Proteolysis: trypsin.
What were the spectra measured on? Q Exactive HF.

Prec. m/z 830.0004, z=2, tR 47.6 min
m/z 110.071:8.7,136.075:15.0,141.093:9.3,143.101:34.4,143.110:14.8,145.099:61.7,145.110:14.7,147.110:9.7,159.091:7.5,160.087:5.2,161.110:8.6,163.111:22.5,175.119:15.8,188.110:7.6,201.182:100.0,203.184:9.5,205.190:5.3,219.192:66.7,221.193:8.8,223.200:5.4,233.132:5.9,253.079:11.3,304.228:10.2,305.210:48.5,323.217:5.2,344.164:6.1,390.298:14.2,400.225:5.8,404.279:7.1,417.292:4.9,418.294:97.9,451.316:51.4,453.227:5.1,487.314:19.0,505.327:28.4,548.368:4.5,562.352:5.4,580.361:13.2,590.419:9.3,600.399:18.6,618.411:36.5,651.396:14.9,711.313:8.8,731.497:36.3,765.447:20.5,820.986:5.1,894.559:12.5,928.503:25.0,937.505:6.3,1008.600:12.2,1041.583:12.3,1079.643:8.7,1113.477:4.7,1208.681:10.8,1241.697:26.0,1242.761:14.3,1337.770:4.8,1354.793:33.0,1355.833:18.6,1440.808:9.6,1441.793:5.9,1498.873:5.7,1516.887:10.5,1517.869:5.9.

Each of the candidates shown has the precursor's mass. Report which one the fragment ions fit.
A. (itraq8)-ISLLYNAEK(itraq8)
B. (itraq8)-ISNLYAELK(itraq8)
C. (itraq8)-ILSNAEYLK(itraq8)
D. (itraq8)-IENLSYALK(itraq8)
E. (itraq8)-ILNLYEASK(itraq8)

Which one? A, (itraq8)-ISLLYNAEK(itraq8). b and y ion matches: 15 for A, 5 for B, 6 for C, 4 for D and 4 for E.

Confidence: almost certain, 99%
Assigned peaks: 136.075 Y immonium, 305.210 cleaved tag, 390.298 a1, 418.294 b1, 451.316 y1, 487.314 b2-H2O, 505.327 b2, 562.352 y2-H2O, 580.361 y2, 590.419 a3, 600.399 b3-H2O, 618.411 b3, 651.396 y3, 731.497 b4, 765.447 y4, 820.986 prec-H2O++, 894.559 b5, 928.503 y5, 1008.600 b6, 1041.583 y6, 1079.643 b7, 1208.681 b8, 1241.697 y8